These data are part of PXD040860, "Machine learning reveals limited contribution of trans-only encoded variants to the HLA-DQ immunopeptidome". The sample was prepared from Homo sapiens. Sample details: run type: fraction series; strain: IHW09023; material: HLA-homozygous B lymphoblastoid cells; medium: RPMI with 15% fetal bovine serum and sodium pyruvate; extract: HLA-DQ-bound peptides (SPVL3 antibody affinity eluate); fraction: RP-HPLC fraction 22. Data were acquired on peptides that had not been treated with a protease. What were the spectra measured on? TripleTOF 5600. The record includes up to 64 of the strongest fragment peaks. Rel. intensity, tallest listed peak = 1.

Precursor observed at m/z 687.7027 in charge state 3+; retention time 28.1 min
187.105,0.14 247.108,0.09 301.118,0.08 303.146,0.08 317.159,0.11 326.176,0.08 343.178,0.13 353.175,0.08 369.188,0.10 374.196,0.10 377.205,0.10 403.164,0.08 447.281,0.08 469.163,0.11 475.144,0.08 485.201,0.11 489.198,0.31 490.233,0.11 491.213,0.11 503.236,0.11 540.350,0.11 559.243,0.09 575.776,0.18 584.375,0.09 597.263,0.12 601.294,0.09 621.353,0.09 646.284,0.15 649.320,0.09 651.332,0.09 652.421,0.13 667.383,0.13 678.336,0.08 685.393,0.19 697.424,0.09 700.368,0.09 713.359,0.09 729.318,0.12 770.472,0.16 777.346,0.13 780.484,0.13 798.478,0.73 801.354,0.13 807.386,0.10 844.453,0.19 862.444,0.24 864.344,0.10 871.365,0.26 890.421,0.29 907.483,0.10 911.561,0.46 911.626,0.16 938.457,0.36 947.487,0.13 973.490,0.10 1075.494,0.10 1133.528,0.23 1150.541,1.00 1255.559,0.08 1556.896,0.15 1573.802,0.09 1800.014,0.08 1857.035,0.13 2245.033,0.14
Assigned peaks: 1150.541 y10; 798.478 b7; 911.561 b8; 938.457 y8; 844.453 b14(2+); 685.393 b6; 575.776 y10(2+); 770.472 a7; 667.383 b6-18; 777.346 int PDYRNM; 447.281 b8-18(2+); 326.176 int IPD
Match: VDLKQTIIPDYRNMIGQG
Confidence: good, 90%
Modified residues: none
Precursor mass error: +6.7 ppm
Explained intensity: 37%
Measured neutral mass: 2060.086 Da
Order not fixed by the main ion series: V1-T6, P9-D10, Y11-M14, I15-G18